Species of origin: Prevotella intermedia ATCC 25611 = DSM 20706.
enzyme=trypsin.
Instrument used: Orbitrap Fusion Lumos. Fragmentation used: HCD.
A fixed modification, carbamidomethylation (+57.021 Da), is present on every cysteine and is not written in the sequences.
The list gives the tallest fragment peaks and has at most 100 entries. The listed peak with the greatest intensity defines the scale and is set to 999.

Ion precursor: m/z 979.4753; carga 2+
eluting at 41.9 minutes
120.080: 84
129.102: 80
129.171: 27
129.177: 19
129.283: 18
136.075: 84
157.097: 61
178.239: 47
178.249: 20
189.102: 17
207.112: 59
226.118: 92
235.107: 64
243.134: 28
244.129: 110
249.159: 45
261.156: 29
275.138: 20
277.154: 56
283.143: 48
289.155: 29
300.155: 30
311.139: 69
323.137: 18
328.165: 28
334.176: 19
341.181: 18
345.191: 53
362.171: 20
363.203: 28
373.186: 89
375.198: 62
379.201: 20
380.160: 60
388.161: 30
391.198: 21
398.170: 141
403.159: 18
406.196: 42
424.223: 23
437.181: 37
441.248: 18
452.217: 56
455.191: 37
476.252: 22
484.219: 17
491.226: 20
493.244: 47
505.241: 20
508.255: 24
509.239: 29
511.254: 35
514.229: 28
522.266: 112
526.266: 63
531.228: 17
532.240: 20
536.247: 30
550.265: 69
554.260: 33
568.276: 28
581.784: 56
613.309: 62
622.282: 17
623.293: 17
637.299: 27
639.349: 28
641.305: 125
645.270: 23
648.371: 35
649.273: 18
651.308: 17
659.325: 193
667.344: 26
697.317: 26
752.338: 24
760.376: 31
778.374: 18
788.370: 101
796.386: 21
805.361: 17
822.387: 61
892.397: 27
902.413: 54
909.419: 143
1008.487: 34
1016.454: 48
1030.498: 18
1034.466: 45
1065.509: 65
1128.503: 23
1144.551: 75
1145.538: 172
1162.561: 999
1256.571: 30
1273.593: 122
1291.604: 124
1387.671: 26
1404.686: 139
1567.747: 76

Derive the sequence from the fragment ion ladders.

Precursor (2+) at m/z 979.4753: neutral mass 1956.936 Da.

The y series is read from the C-terminus and starts from water plus a proton (19.018):
y2 261.156: +242.138 = a gap, perhaps E + L/I, or K + N
y3 375.198: +114.042 = N
y4 522.266: +147.068 = F
y5 659.325: +137.059 = H
y6 822.387: +163.062 = Y
y7 909.419: +87.032 = S
y8 1008.487: +99.068 = V
y9 1065.509: +57.022 = G
y10 1162.561: +97.052 = P
y11 1291.604: +129.043 = E
y12 1404.686: +113.082 = L/I
y13 1567.747: +163.061 = Y
From the final y ion to the full peptide (MH+): 390.20 = an unassigned stretch

The b series goes from the N-terminus, and its starting value is a proton (1.007):
b ion 157.097: +156.090 = a gap, perhaps R, or G + V
b ion 244.129: +87.032 = S
b ion 391.198: +147.069 = F
b ion 554.260: +163.062 = Y
b ion 667.344: +113.084 = L/I
b ion 796.386: +129.042 = E

Partial sequence: [gap 156.090]SFYLEPGVSYHFN[gap 242.138]. L is written for L/I.

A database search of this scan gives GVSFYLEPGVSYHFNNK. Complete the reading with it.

156.090 Da is GV, whose residues add up to 156.090.
242.138 Da is NK, whose residues add up to 242.138.
Peptide mass: 1956.937 Da (calculated).

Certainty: 99%
Labelled peaks: 120.080 -> F immonium, 129.102 -> a2, 136.075 -> Y immonium, 157.097 -> b2, 207.112 -> int(SF-CO), 226.118 -> b3-H2O, 235.107 -> int(SF), 243.134 -> int(LE), 244.129 -> b3, 249.159 -> int(YL-CO), 261.156 -> y2, 277.154 -> int(YL), 283.143 -> int(FY-CO), 311.139 -> int(FY), 334.176 -> int(VSF), 341.181 -> int(PGVS), 363.203 -> a4, 373.186 -> b4-H2O, 375.198 -> y3, 380.160 -> int(SFY-H2O), 388.161 -> int(SYH), 391.198 -> b4, 398.170 -> int(SFY), 406.196 -> int(YLE), 424.223 -> int(FYL), 505.241 -> y4-NH3, 511.254 -> int(SFYL), 522.266 -> y4, 526.266 -> a5, 536.247 -> b5-H2O, 554.260 -> b5, 581.784 -> y10^2+, 637.299 -> y11-H2O^2+, 639.349 -> a6, 641.305 -> int(PGVSYH), 659.325 -> y5, 667.344 -> b6, 778.374 -> b7-H2O, 796.386 -> b7, 805.361 -> y6-NH3, 822.387 -> y6, 892.397 -> y7-NH3, 909.419 -> y7, 1008.487 -> y8, 1065.509 -> y9, 1144.551 -> y10-H2O, 1145.538 -> y10-NH3, 1162.561 -> y10, 1273.593 -> y11-H2O, 1291.604 -> y11, 1387.671 -> y12-NH3, 1404.686 -> y12, 1567.747 -> y13